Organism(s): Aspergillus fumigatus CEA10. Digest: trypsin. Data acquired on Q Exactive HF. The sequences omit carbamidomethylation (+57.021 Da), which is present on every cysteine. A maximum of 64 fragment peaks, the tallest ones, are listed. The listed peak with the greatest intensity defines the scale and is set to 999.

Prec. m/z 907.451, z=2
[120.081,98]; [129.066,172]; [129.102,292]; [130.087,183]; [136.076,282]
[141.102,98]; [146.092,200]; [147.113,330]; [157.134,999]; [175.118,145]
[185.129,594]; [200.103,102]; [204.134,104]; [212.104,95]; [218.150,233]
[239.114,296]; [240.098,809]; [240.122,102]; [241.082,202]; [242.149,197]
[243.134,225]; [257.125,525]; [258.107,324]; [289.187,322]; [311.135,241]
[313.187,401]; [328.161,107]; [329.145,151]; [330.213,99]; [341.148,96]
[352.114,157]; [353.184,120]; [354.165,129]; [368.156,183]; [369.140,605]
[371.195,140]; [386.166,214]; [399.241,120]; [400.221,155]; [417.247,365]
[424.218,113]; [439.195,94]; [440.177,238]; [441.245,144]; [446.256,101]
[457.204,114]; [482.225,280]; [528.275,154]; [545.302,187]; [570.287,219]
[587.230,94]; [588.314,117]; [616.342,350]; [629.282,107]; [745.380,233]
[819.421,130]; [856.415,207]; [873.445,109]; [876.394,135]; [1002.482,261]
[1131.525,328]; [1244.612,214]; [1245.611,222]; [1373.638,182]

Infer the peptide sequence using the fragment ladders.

Precursor (2+) at m/z 907.451: neutral mass 1812.887 Da.

From the C-terminus, the y series, with water plus one proton (19.018) as its origin:
y1 147.113: +128.095 = K
y2 218.150: +71.037 = A
y3 289.187: +71.037 = A
y4 417.247: +128.060 = Q
y5 545.302: +128.055 = Q
y6 616.342: +71.040 = A
y7 745.380: +129.038 = E
y8 873.445: +128.065 = Q
y9 1002.482: +129.037 = E
y10 1131.525: +129.043 = E
y11 1244.612: +113.087 = L/I
y12 1373.638: +129.026 = E
The whole peptide (MH+) lies 440.26 above the last y ion, matching an unread stretch

From the N-terminus, the b series, with one proton (1.007) as its origin:
b2 185.129: +184.122 = a gap that could be A + L/I
b3 313.187: +128.058 = Q
b4 441.245: +128.058 = Q
b5 570.287: +129.042 = E

From these steps alone: [184.122]QQELEEQEAQQAAK. Each L may be isoleucine.

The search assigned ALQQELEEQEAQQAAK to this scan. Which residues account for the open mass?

- AL: calculated 184.121, observed 184.122
Whole peptide: calculated 1812.885 Da, measured 1812.887.

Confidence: secure
Ion assignments:
157.134 → a2
240.098 → int. QE-H2O
185.129 → b2
257.125 → int. QQ
313.187 → b3
417.247 → y4
616.342 → y6
147.113 → y1
1131.525 → y10
258.107 → int. QE
289.187 → y3
129.102 → y1-H2O
1002.482 → y9
311.135 → int. QEA-H2O
745.380 → y7
218.150 → y2
243.134 → int. EL
1245.611 → y11 13C
570.287 → b5
1244.612 → y11
386.166 → int. QQE
856.415 → y8-NH3
242.149 → int. LQ
545.302 → y5
130.087 → y1-NH3
368.156 → int. QQE-H2O
1373.638 → y12
400.221 → y4-NH3
528.275 → y5-NH3
329.145 → int. QEA
441.245 → b4
371.195 → int. QEL
353.184 → int. QEL-H2O
457.204 → int. QEAQ
424.218 → b4-NH3
873.445 → y8
328.161 → int. AQQ
200.103 → int. AQ